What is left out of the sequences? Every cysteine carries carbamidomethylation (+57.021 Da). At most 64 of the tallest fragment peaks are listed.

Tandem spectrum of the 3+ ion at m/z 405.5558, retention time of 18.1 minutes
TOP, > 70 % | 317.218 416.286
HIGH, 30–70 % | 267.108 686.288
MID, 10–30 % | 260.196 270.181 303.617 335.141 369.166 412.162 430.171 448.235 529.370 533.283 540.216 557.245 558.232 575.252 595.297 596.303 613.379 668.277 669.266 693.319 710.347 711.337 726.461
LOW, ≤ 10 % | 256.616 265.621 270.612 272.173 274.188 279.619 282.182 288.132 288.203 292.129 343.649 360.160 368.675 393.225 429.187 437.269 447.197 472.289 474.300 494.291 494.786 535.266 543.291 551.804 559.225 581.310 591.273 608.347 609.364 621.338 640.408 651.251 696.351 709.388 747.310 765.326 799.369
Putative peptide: EHYQQLVGLK
ID confidence: near certain, 99%
Calculated mass: 1213.6455 Da
Error: +0.0 ppm
Cleavages seen: 7 of 9
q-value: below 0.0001
Precursor neutral mass: 1213.646 Da
Residues the ladder does not order: E1-H2, L9-K10
Peaks accounted for: 416.286 (y4) | 317.218 (y3) | 267.108 (b2) | 686.288 (b5) | 430.171 (b3) | 529.370 (y5) | 558.232 (b4) | 260.196 (y2) | 540.216 (b4-18) | 412.162 (b3-18) | 668.277 (b5-18) | 270.181 (int. LVG) | 669.266 (b5-17) | 557.245 (int. HYQQ) | 279.619 (b4^2+) | 270.612 (b4-18^2+) | 343.649 (b5^2+) | 799.369 (b6) | 640.408 (y6-17) | 429.187 (int. HYQ) | 292.129 (int. YQ)

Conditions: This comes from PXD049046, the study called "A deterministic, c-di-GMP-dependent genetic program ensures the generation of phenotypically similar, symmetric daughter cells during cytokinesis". Sample origin: Myxococcus xanthus. Sample conditions: material: cells; treatment: biotin 100 µM and cephalexin 35 µg/ml; time: 4 h; medium: 1% CTT liquid medium; extract: streptavidin enrichment of biotinylated proteins, on-bead tryptic digest. Proteins were proteolysed with trypsin. Acquisition details: instrument Orbitrap Exploris 480, fragmentation HCD.